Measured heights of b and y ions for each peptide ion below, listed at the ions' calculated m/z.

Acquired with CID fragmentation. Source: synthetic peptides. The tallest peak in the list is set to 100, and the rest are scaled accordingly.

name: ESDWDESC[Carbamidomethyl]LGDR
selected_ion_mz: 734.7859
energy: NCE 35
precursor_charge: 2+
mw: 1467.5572
m_z: [290.146,332.109,347.167,418.682,460.251,518.188,569.235,620.282,626.749,633.215,670.265,707.314,762.258,836.357,849.290,951.384,1009.320,1122.404,1137.463,1179.426,1252.490,1294.453]
intensity: [4.0,6.0,37.0,1.0,30.0,5.0,11.0,33.0,10.0,13.0,9.0,100.0,9.0,50.0,7.0,77.0,6.0,13.0,14.0,3.0,8.0,5.0]
ion: ["y2","b3","y3","y7++","y4","b4","y9++","y5","y10++","b5","y11++","y6","b6","y7","b7","y8","b8","b9","y9","b10","y10","b11"]

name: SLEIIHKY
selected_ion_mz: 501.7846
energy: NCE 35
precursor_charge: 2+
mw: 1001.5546
m_z: [182.081,201.123,280.663,310.176,330.166,337.205,401.727,411.248,443.250,447.235,458.269,556.334,560.319,673.403,693.393,802.446,821.488]
intensity: [17.0,49.0,1.0,44.0,44.0,1.0,29.0,15.0,27.0,45.0,14.0,9.0,52.0,64.0,31.0,100.0,28.0]
ion: ["y1","b2","y4++","y2","b3","y5++","y6++","b7++","b4","y3","y7++","b5","y4","y5","b6","y6","b7"]

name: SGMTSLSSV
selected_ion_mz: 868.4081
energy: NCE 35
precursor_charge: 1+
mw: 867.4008
m_z: [276.101,292.150,377.149,405.234,464.181,492.266,577.265,593.314,664.297,724.355,751.329]
intensity: [1.7,5.0,10.0,6.7,16.7,16.7,100.0,30.0,71.7,8.3,78.3]
ion: ["b3","y3","b4","y4","b5","y5","b6","y6","b7","y7","b8"]

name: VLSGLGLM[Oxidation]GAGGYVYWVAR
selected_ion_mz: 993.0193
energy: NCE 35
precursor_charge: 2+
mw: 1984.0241
m_z: [345.224,357.213,470.297,527.319,531.304,571.293,640.403,673.322,694.367,729.864,758.374,787.438,793.436,814.916,843.427,844.460,886.943,915.497,943.485,956.499,972.518,1013.520,1029.540,1070.542,1141.579,1192.603,1198.600,1291.672,1345.636,1454.735,1458.720,1515.741,1628.825,1640.814,1685.847,1739.883,1772.879,1810.920]
intensity: [11.0,3.0,7.0,4.0,38.0,1.0,8.0,3.0,61.0,2.0,7.0,14.0,34.0,6.0,29.0,6.0,72.0,25.0,6.0,18.0,11.0,33.0,5.0,100.0,20.0,14.0,88.0,25.0,60.0,20.0,15.0,48.0,2.0,15.0,1.0,11.0,2.0,6.0]
ion: ["y3","b4","b5","b6","y4","y10++","b7","y12++","y5","y13++","y14++","b8","y6","y15++","y16++","b9","y17++","b10","y18++","y7","b11","y8","b12","y9","y10","b13","y11","b14","y12","b15","y13","y14","y15","b16","y16","b17","y17","b18"]

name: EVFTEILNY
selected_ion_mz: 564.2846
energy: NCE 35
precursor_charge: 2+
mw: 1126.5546
m_z: [182.081,229.118,296.124,376.187,409.208,477.234,522.292,606.277,651.335,719.361,752.383,832.445,899.451,946.488]
intensity: [36.3,5.0,47.5,3.8,83.7,10.0,55.0,31.2,17.5,100.0,16.2,57.5,11.2,82.5]
ion: ["y1","b2","y2","b3","y3","b4","y4","b5","y5","b6","y6","b7","y7","b8"]

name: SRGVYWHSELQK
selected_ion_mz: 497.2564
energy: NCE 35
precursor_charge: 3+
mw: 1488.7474
m_z: [147.113,244.140,275.171,371.198,375.190,388.255,400.230,443.720,464.238,487.236,517.298,545.769,551.757,563.294,595.304,604.330,608.299,623.814,672.328,741.389,749.373,886.432,927.468,1215.591]
intensity: [4.0,2.0,2.0,29.0,5.0,11.0,8.0,57.0,6.0,23.0,9.0,2.0,39.0,34.0,6.0,87.0,62.0,8.0,100.0,23.0,41.0,7.0,1.0,1.0]
ion: ["y1","b2","y2","y6++","b6++","y3","b4","b7++","y7++","b8++","y4","y8++","b9++","b5","y9++","y5","b10++","y10++","b11++","y6","b6","b7","y7","b10"]

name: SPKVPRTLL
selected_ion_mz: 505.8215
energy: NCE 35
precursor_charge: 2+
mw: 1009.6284
m_z: [185.092,313.187,383.732,412.255,413.779,440.274,462.305,599.388,698.456,826.551]
intensity: [3.0,10.0,4.0,30.0,44.0,10.0,15.0,100.0,32.0,10.0]
ion: ["b2","b3","b7++","b4","y7++","b8++","y8++","y5","y6","y7"]

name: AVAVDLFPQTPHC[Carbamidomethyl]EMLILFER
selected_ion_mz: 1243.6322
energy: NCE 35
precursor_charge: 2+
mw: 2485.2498
m_z: [451.230,564.314,569.329,674.331,677.398,716.398,722.857,773.381,790.482,885.937,921.523,941.509,959.471,1016.013,1042.557,1050.565,1073.527,1123.061,1156.576,1158.579,1208.114,1210.596,1276.668,1347.655,1436.699,1444.708,1545.755,1565.742,1673.814,1696.782,1770.867,1809.866,1917.935,1922.950]
intensity: [4.0,9.0,3.0,3.0,3.0,7.0,1.0,2.0,3.0,44.0,5.0,1.0,17.0,16.0,4.0,4.0,7.0,7.0,1.0,8.0,4.0,8.0,2.0,3.0,2.0,54.0,13.0,2.0,3.0,3.0,100.0,3.0,9.0,9.0]
ion: ["y3","y4","b6","y10++","y5","b7","y11++","y12++","y6","y14++","y7","b9","y15++","y16++","b10","y8","y17++","y18++","b20++","y19++","y20++","y9","b12","y10","b13","y11","y12","b14","y13","b15","y14","b16","y15","b17"]

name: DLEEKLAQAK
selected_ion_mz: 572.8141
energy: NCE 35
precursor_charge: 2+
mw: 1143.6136
m_z: [218.150,229.118,329.716,346.208,358.161,394.237,400.213,417.246,458.759,464.243,487.203,499.761,515.301,530.330,615.298,658.425,728.383,787.467,799.420,916.510,927.478,998.515]
intensity: [9.0,12.8,10.3,5.1,10.3,9.0,3.8,28.2,16.7,6.4,21.8,10.3,100.0,51.3,15.4,35.9,35.9,60.3,14.1,33.3,10.3,12.8]
ion: ["y2","b2","y6++","y3","b3","y7++","b7++","y4","y8++","b8++","b4","b9++","y9++","y5","b5","y6","b6","y7","b7","y8","b8","b9"]

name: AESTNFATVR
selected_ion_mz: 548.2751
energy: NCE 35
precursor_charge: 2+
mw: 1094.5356
m_z: [175.119,201.087,274.187,288.119,354.195,375.235,389.167,446.272,448.235,503.210,512.757,593.341,650.278,707.383,721.315,808.431,822.363,895.463,921.431]
intensity: [8.0,31.0,13.0,8.0,2.0,45.0,2.0,65.0,29.0,13.0,9.0,36.0,12.0,28.0,12.0,17.0,4.0,100.0,6.0]
ion: ["y1","b2","y2","b3","y6++","y3","b4","y4","y8++","b5","y9++","y5","b6","y6","b7","y7","b8","y8","b9"]